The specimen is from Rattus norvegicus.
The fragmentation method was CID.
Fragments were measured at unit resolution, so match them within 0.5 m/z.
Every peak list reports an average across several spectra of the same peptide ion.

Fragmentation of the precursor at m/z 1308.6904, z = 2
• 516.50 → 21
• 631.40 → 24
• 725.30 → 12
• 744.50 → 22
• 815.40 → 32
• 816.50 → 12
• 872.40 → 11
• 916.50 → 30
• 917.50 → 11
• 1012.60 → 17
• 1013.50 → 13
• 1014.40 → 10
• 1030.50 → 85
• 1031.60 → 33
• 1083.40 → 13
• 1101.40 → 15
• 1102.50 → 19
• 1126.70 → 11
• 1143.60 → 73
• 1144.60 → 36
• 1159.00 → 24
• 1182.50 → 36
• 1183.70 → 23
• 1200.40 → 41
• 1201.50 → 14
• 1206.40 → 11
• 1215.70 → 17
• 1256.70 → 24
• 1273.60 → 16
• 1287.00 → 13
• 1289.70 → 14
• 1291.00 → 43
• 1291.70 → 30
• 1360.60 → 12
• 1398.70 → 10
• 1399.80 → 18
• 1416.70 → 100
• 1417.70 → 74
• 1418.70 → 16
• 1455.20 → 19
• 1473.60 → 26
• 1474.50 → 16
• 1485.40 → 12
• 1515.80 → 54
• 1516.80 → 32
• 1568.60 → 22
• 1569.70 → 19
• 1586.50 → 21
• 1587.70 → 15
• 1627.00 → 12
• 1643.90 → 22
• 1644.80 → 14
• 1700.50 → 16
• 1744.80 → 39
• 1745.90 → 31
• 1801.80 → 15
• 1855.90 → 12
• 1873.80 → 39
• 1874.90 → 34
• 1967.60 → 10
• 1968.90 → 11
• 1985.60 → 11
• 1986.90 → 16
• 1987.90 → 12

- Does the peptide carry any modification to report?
  Yes, carbamidomethylation on C5 and carbamidomethylation on C12.

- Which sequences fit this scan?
  SVLLC(cam)GIETQVC(cam)ILNTALDLLDR [high]

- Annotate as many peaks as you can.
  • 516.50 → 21 [unknown]
• 631.40 → 24 [y5]
• 725.30 → 12 [b7-H2O]
• 744.50 → 22 [y6]
• 815.40 → 32 [y7]
• 816.50 → 12 [y7 M+1]
• 872.40 → 11 [b8]
• 916.50 → 30 [y8]
• 917.50 → 11 [y8 M+1]
• 1012.60 → 17 [unknown]
• 1013.50 → 13 [unknown]
• 1014.40 → 10 [unknown]
• 1030.50 → 85 [y9]
• 1031.60 → 33 [y9 M+1]
• 1083.40 → 13 [unknown]
• 1101.40 → 15 [b10]
• 1102.50 → 19 [y19++]
• 1126.70 → 11 [unknown]
• 1143.60 → 73 [y10]
• 1144.60 → 36 [y10 M+1]
• 1159.00 → 24 [y20++]
• 1182.50 → 36 [b11-H2O]
• 1183.70 → 23 [b11-H2O M+1]
• 1200.40 → 41 [unknown]
• 1201.50 → 14 [unknown]
• 1206.40 → 11 [unknown]
• 1215.70 → 17 [y21++]
• 1256.70 → 24 [y11]
• 1273.60 → 16 [unknown]
• 1287.00 → 13 [unknown]
• 1289.70 → 14 [unknown]
• 1291.00 → 43 [unknown]
• 1291.70 → 30 [unknown]
• 1360.60 → 12 [b12]
• 1398.70 → 10 [y12-H2O]
• 1399.80 → 18 [unknown]
• 1416.70 → 100 [y12]
• 1417.70 → 74 [y12 M+1]
• 1418.70 → 16 [unknown]
• 1455.20 → 19 [unknown]
• 1473.60 → 26 [b13]
• 1474.50 → 16 [b13 M+1]
• 1485.40 → 12 [unknown]
• 1515.80 → 54 [y13]
• 1516.80 → 32 [y13 M+1]
• 1568.60 → 22 [unknown]
• 1569.70 → 19 [unknown]
• 1586.50 → 21 [unknown]
• 1587.70 → 15 [unknown]
• 1627.00 → 12 [unknown]
• 1643.90 → 22 [y14]
• 1644.80 → 14 [y14 M+1]
• 1700.50 → 16 [unknown]
• 1744.80 → 39 [y15]
• 1745.90 → 31 [y15 M+1]
• 1801.80 → 15 [b16]
• 1855.90 → 12 [b17-NH3 or y16-H2O]
• 1873.80 → 39 [y16]
• 1874.90 → 34 [y16 M+1]
• 1967.60 → 10 [unknown]
• 1968.90 → 11 [b18-NH3 or y17-H2O]
• 1985.60 → 11 [unknown]
• 1986.90 → 16 [y17]
• 1987.90 → 12 [y17 M+1]

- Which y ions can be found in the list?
  y5, y6, y7, y8, y9, y10, y11, y12, y13, y14, y15, y16, y17, y19, y20 and y21.

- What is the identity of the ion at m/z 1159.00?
  Ion y20++ is the peak at m/z 1159.00: the last 20 residues (LCGIETQVCILNTALDLLDR), charge 2+.

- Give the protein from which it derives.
  Isochorismatase domain-containing protein 2 (Isoc2, Q5U3Z3), residues 103 to 125.

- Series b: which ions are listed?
  b8, b10, b12, b13 and b16.